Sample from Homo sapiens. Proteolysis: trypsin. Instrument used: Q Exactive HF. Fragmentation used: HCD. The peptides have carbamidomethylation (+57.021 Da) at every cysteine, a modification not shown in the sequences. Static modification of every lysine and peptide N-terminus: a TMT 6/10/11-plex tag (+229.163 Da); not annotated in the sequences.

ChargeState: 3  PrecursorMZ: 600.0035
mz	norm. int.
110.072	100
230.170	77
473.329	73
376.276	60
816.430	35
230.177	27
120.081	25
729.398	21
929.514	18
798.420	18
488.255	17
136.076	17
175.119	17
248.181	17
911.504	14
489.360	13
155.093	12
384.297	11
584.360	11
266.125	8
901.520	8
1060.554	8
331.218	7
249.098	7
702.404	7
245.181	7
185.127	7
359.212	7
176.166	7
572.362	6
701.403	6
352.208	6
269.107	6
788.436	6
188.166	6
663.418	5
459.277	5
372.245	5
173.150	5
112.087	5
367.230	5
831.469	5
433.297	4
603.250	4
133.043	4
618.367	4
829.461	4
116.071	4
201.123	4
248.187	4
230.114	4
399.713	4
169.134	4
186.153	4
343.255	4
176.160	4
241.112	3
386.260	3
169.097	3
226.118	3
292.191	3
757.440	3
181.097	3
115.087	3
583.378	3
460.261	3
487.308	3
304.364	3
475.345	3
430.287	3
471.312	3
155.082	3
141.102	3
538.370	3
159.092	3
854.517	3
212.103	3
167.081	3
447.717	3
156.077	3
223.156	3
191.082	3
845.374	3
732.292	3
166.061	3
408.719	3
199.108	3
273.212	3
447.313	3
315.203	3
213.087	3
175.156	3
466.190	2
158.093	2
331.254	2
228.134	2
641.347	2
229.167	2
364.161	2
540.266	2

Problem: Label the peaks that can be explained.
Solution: 376.276 y1 +K; 473.329 y2 +P; 359.212 b1 +E; 488.255 b2 +E; 729.398 b4 +LQ; 816.430 b5 +S; 929.514 b6 +L; 1060.554 b7 +M; 583.378 y3-H2O; 584.360 y3-NH3; 798.420 b5-H2O; 911.504 b6-H2O; 331.218 a1; 460.261 a2; 701.403 a4; 788.436 a5; 901.520 a6; 201.123 int(SL); 226.118 int(QP); 241.112 int(MH-CO); 266.125 int(HQ); 269.107 int(MH); 110.072 immonium H; 230.170 whole tag

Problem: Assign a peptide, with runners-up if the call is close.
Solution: {"EELQSLMHQPK": 0.99}

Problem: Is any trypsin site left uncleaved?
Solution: Count: 0.

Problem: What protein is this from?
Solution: Pre-B-cell leukemia transcription factor-interacting protein 1 (PBXIP1, Q96AQ6), residues 294 to 304.